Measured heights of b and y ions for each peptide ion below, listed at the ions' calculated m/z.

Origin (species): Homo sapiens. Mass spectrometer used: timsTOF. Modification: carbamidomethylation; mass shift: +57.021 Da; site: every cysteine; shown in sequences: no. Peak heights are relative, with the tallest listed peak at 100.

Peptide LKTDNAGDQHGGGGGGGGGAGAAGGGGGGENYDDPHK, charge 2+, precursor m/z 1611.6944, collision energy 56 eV
284.172 <100>(y2) 381.224 <38>(y3)
774.342 <69>(y6) 815.389 <66>(b8)
1080.507 <30>(b10)

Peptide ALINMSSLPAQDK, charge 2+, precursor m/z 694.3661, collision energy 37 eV
390.198 <7>(y3) 412.255 <33>(b4)
461.235 <34>(y4) 543.296 <12>(b5)
558.288 <100>(y5) 671.372 <20>(y6)
758.404 <49>(y7) 845.436 <27>(y8)
976.477 <22>(y9) 1090.520 <25>(y10)

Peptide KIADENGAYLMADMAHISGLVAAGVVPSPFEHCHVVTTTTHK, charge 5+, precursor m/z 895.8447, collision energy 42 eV
688.362 <37>(y6) 787.431 <34>(y7)
847.409 <30>(y14(2+)) 939.452 <100>(y16(2+))
988.986 <59>(y17(2+)) 1067.031 <59>(y19(2+))
1102.549 <39>(y20(2+)) 1138.068 <12>(y21(2+))

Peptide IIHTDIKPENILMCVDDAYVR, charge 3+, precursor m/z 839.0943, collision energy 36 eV
227.175 <100>(b2) 364.234 <45>(b3)
465.282 <21>(b4) 508.288 <18>(y4)
524.295 <56>(b9(2+)) 564.744 <85>(y9(2+))
580.309 <20>(b5) 621.286 <51>(y10(2+))
623.315 <32>(y5) 637.859 <71>(b11(2+))
693.393 <34>(b6) 694.401 <92>(b12(2+))
738.342 <55>(y6) 759.921 <60>(b13(2+))
821.488 <30>(b7) 837.410 <51>(y7)
839.936 <89>(b14(2+)) 889.471 <19>(b15(2+))
911.945 <49>(y15(2+)) 946.984 <40>(b16(2+))
997.441 <47>(y8) 1004.498 <16>(b17(2+))
1076.524 <47>(y18(2+)) 1128.481 <40>(y9)
1145.054 <31>(y19(2+)) 1171.082 <46>(b20(2+))
1241.565 <23>(y10)

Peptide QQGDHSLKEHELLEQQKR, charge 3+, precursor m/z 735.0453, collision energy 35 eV
429.173 <54>(b4) 431.272 <55>(y3)
590.825 <57>(y9(2+)) 645.297 <65>(b11(2+))
688.374 <42>(y5) 701.839 <47>(b12(2+))
801.458 <43>(y6) 914.542 <39>(y7)
974.006 <100>(y16(2+)) 1015.008 <75>(b17(2+))
1023.485 <40>(b9) 1043.584 <32>(y8)
1180.643 <57>(y9)

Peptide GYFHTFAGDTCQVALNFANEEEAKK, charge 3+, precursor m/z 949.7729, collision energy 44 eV
475.287 <38>(y4) 505.219 <37>(b4)
549.238 <45>(b10(2+)) 606.267 <31>(b5)
629.253 <35>(b11(2+)) 646.828 <36>(y11(2+))
682.346 <50>(y12(2+)) 693.283 <59>(b12(2+))
742.817 <100>(b13(2+)) 753.336 <60>(b6)
824.373 <94>(b7) 834.877 <42>(b15(2+))
847.416 <36>(y7) 881.394 <32>(b8)
918.453 <34>(y8) 1047.992 <48>(y19(2+))
1065.521 <42>(y9) 1097.469 <6>(b10)
1172.050 <63>(y21(2+)) 1179.564 <24>(y10)
1257.499 <46>(b11) 1292.648 <17>(y11)
1314.113 <27>(y23(2+)) 1363.685 <33>(y12)

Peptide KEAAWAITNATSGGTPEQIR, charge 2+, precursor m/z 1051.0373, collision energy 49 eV
329.182 <100>(b3) 416.262 <59>(y3)
586.298 <84>(b5) 642.357 <77>(y5)
657.336 <83>(b6) 743.405 <10>(y6)
770.420 <75>(b7) 857.448 <62>(y8)
871.467 <58>(b8) 944.480 <61>(y9)
1045.527 <76>(y10) 1056.547 <61>(b10)
1116.564 <24>(y11) 1157.595 <53>(b11)
1230.607 <8>(y12) 1331.655 <56>(y13)
1444.739 <42>(y14) 1515.776 <10>(y15)

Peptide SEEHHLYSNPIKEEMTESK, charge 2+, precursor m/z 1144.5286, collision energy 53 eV
483.183 <100>(b4) 595.276 <56>(y5)
620.242 <86>(b5) 733.326 <100>(b6)
896.390 <82>(b7) 1097.465 <56>(b9)
1435.696 <96>(b12)

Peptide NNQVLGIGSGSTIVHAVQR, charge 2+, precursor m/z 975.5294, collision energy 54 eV
303.178 <72>(y2) 357.152 <83>(b3)
402.246 <29>(y3) 456.220 <50>(b4)
473.283 <90>(y4) 569.304 <48>(b5)
610.342 <40>(y5) 626.326 <80>(b6)
709.410 <100>(y6) 739.410 <57>(b7)
796.431 <56>(b8) 822.494 <50>(y7)
923.542 <36>(y8) 1010.574 <46>(y9)
1067.596 <29>(y10) 1211.649 <10>(y12)
1340.717 <28>(b14) 1381.755 <37>(y14)
1494.839 <40>(y15) 1593.907 <20>(y16)

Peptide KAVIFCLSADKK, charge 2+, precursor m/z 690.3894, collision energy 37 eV
275.208 <58>(y2) 299.208 <58>(b3)
412.292 <30>(b4) 548.304 <40>(y5)
559.360 <37>(b5) 661.388 <42>(y6)
719.391 <37>(b6) 821.419 <82>(y7)
832.475 <35>(b7) 919.507 <24>(b8)
968.487 <100>(y8) 990.544 <5>(b9)
1081.571 <48>(y9) 1105.571 <22>(b10)
1180.639 <23>(y10) 1233.666 <23>(b11)
1251.677 <22>(y11)